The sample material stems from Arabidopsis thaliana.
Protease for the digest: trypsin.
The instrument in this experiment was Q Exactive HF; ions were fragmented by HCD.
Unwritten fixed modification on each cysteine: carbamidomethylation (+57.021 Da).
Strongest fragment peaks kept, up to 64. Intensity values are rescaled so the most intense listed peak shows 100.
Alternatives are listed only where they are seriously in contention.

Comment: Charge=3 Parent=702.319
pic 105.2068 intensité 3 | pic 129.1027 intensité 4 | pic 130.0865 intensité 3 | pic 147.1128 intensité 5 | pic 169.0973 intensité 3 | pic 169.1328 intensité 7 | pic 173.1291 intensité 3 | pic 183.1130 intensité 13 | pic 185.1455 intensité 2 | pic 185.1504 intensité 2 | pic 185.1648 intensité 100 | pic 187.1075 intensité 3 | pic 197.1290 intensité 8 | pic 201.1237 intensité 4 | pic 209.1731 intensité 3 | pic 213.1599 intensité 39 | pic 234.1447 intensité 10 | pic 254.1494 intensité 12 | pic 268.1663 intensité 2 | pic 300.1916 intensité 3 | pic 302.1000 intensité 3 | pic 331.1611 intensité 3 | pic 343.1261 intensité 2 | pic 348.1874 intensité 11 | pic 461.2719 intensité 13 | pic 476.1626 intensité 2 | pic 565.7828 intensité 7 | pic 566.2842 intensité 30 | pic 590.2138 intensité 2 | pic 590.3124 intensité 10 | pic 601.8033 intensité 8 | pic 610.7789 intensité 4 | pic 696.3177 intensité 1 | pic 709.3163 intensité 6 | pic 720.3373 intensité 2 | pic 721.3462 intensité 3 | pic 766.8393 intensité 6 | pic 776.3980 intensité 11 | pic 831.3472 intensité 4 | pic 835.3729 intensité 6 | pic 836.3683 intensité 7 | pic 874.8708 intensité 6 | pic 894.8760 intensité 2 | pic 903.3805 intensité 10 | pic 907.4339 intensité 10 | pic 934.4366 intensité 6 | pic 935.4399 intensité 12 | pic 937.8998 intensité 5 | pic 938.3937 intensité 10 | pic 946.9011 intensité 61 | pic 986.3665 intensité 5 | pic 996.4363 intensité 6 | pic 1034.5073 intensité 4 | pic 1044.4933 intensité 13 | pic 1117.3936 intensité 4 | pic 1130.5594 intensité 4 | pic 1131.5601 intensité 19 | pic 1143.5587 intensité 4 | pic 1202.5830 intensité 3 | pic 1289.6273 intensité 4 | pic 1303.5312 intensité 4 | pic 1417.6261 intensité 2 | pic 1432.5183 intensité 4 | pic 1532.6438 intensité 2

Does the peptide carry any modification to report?
No modification to report.

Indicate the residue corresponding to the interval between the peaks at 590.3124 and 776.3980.
Observed difference: 186.0856. Matching residue: tryptophan (W). Residue mass: 186.0793.

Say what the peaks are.
  147.1128 y1 +K
  234.1447 y2 +S
  348.1874 y3 +N
  461.2719 y4 +L
  590.3124 y5 +E
  776.3980 y6 +W
  907.4339 y7 +M
  1044.4933 y8 +H
  1143.5587 y9 +V
  1417.6261 y11 +NC
  709.3163 y11^2+
  1532.6438 y12 +D
  766.8393 y12^2+
  831.3472 y13^2+ +E
  874.8708 y14^2+ +S
  903.3805 y15^2+ +G
  946.9011 y16^2+ +S
  996.4363 y17^2+ +V
  213.1599 b2 +IV
  300.1916 b3 +S
  129.1027 y1-18
  130.0865 y1-17
  331.1611 y3-17
  894.8760 y15-17^2+
  937.8998 y16-18^2+
  938.3937 y16-17^2+
  185.1648 a2
  696.3177 prec-18^3+
  169.0973 internal VS-18
  187.1075 internal VS

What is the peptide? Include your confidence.
IVSGSEDNCVHMWELNSK
P(correct): 0.99

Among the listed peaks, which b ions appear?
b2 and b3.

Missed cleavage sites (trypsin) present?
None present.